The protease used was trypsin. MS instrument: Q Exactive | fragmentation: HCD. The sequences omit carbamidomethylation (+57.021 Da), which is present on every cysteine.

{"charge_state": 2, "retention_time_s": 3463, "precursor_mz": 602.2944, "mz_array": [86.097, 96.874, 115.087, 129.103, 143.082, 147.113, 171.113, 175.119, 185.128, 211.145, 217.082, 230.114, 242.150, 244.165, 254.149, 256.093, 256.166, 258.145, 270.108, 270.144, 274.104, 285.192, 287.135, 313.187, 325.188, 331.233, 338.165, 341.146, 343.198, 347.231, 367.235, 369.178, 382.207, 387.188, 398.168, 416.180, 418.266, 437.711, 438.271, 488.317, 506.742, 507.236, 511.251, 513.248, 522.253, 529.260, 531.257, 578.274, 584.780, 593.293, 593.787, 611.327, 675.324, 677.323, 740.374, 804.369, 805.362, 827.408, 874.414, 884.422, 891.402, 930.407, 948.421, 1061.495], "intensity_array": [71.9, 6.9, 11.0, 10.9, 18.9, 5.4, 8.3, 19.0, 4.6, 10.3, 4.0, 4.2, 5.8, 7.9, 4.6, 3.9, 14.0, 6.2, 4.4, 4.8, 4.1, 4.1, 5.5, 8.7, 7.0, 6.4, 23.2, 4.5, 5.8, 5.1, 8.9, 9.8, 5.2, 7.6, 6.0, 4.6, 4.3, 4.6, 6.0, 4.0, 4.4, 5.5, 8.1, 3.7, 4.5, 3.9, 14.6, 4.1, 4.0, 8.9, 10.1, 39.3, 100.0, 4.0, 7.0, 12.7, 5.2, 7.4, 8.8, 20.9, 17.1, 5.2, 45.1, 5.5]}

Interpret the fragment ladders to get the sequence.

The uncharged mass of the precursor at m/z 602.2944 (2+) is 1202.574 Da.

Reading the y ions from the C-terminus, with water plus a proton (19.018) as the start:
y1 175.119: +156.101 = R
y? 507.236: +332.117 = a gap of unknown composition
y? 578.274: +71.038 = A
y? 675.324: +97.050 = P
y? 804.369: +129.045 = E
y? 891.402: +87.033 = S
y? 948.421: +57.019 = G
y? 1061.495: +113.074 = L/I
Interval from the last y ion to the full peptide (MH+): 142.09 = a gap consistent with A + A

b ladder, starting at 1.007 for a proton, read from the N-terminus:
b2 143.082: +142.075 = a gap consistent with A + A
b3 256.166: +113.084 = L/I
b4 313.187: +57.021 = G
b6 529.260: +216.073 = tentatively D + T, or E + S, order unknown

So far the sequence reads {142.075}LGSEPA{332.117}R, with masses in place of the unread parts. Read L as L or I.

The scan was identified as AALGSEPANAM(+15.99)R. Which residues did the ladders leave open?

- AA: calculated 142.074, observed 142.075
- NAM(+15.99): calculated 332.115, observed 332.117
Whole peptide: calculated 1202.571 Da, measured 1202.574.

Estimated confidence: 0.99
Annotated peaks: imm. L/I 86.097; a(2) 115.087; b(2) 143.082; internal LG 171.113; y(1) 175.119; internal AL 185.128; internal SE 217.082; internal ALG 242.150; internal GSE-18 256.093; b(3) 256.166; internal LGS 258.145; internal GSE 274.104; a(4) 285.192; b(4) 313.187; y(6)(2+) 338.165; b(5)-18 382.207; internal LGSE 387.188; y(4) 507.236; b(6)-18 511.251; y(10)-18(2+) 522.253; b(6) 529.260; y(10)(2+) 531.257; y(5) 578.274; precursor-18(2+) 593.293; precursor-17(2+) 593.787; y(6)-64 611.327; y(6) 675.324; y(7)-64 740.374; y(7) 804.369; y(9)-64 884.422; y(8) 891.402; y(9)-18 930.407; y(9) 948.421; y(10) 1061.495